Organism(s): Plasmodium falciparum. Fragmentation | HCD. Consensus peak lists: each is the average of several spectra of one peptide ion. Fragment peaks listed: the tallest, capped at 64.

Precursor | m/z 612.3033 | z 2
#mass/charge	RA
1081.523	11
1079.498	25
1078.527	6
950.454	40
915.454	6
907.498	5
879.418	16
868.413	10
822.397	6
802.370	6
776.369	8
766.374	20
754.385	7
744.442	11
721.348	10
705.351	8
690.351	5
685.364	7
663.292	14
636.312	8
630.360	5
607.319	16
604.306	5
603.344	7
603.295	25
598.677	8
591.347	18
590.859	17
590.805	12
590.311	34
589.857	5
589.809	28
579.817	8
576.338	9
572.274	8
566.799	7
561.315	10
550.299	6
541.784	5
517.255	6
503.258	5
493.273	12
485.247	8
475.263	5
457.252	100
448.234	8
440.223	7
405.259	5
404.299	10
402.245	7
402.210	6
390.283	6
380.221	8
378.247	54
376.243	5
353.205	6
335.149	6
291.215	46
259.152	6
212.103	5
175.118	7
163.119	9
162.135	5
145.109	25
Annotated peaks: 175.118 y1 +R, 335.149 y2 +C[Carbamidomethyl], 448.234 y3 +I, 561.315 y4 +I, 721.348 y5 +C[Carbamidomethyl], 822.397 y6 +T, 879.418 y7 +G, 950.454 y8 +A, 402.210 b3 +[iTRAQ4plex]-EAG, 503.258 b4 +T, 663.292 b5 +C[Carbamidomethyl], 776.369 b6 +I, 485.247 b4-H2O, 475.263 a4, 603.295 precursor-H2O++, 145.109 intact tag
Likeliest peptide: [iTRAQ4plex]-EAGTC[Carbamidomethyl]IIC[Carbamidomethyl]R, firm
Modified residues: an iTRAQ 4-plex tag on the N-terminus, carbamidomethylation on C5 and carbamidomethylation on C8; Formula: C46[13C]3H86N15[15N]O16S2; Calculated monoisotopic mass: 1222.5920 Da; Explained intensity: 24%; Cleavages seen: 8 of 8; Order not shown by the fragments: none